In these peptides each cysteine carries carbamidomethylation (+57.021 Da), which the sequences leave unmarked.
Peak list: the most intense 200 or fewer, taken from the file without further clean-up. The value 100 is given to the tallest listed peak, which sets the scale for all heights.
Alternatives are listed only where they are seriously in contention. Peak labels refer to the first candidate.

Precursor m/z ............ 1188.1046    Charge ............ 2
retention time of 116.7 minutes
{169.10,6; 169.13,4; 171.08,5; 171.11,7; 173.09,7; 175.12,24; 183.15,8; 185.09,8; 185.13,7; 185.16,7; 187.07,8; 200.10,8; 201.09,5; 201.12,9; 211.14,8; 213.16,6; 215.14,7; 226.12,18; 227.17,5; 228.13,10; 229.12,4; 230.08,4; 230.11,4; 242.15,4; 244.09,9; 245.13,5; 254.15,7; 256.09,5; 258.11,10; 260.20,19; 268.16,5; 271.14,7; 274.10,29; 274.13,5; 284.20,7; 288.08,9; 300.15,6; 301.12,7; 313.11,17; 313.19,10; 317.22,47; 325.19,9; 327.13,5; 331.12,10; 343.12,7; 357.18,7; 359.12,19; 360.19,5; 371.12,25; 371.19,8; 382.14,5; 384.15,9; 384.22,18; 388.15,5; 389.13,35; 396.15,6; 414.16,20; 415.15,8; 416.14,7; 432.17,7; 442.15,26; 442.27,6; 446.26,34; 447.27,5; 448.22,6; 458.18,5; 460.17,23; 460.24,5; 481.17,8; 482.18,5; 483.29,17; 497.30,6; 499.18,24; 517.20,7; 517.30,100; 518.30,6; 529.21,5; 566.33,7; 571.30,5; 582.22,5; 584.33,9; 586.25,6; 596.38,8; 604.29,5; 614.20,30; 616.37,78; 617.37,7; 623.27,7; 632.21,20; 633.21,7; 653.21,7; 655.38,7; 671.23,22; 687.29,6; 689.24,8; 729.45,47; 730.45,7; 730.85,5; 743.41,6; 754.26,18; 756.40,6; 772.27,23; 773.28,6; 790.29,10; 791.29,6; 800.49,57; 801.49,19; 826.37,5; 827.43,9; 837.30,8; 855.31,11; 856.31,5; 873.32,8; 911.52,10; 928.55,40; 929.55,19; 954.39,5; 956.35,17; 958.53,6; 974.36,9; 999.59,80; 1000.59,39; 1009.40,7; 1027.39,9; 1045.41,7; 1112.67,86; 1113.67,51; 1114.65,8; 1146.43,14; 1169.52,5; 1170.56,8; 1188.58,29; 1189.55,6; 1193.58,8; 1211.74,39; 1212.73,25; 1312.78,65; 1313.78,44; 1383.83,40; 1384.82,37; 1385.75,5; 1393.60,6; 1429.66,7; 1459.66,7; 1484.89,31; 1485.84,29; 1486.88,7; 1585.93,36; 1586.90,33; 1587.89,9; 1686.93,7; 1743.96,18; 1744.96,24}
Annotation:
171.11  internal GL
173.09  internal TA
185.13  internal LA
185.16  internal VL-CO
187.07  internal DA
200.10  internal AQ
201.12  internal TV
213.16  internal VL
229.12  internal S(fo)I
230.08  internal GDG
244.09  internal QS(fo)
256.09  b3-H2O
260.20  y2
274.10  b3
284.20  internal VLA
288.08  internal GDD
301.12  internal AGDG
313.19  internal LAQ
317.22  y3
331.12  internal GDGT
357.18  internal QS(fo)I
359.12  internal GDDA
371.12  b4-H2O
389.13  b4
432.17  a5
442.15  b5-H2O
460.17  b5
499.18  b6-H2O
614.20  b7-H2O
632.21  b7
633.21  b7 13C
671.23  b8-H2O
689.24  b8
772.27  b9-H2O
773.28  b9-H2O 13C
790.29  b9
791.29  b9 13C
800.49  y8
801.49  y8 13C
873.32  b10-H2O
911.52  y9-NH3
928.55  y9
929.55  y9 13C
958.53  y20^2
974.36  b11-H2O
999.59  y10
1000.59  y10 13C
1045.41  b12-H2O
1112.67  y11
1113.67  y11 13C
1146.43  b13-H2O
1211.74  y12
1212.73  y12 13C
1312.78  y13
1313.78  y13 13C
1383.83  y14
1384.82  y14 13C
1429.66  b16-H2O
1484.89  y15
1585.93  y16
1743.96  y18
1744.96  y18 13C
Likeliest peptide: TGDDAGDGTTTATVLAQS(fo)IVGVGLK, medium, 75%
Measured neutral mass: 2374.195 Da

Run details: Experimental condition: organism: human gut metagenome; material: feces. Cleavage enzyme: trypsin. Mass spectrometer: Q Exactive HF.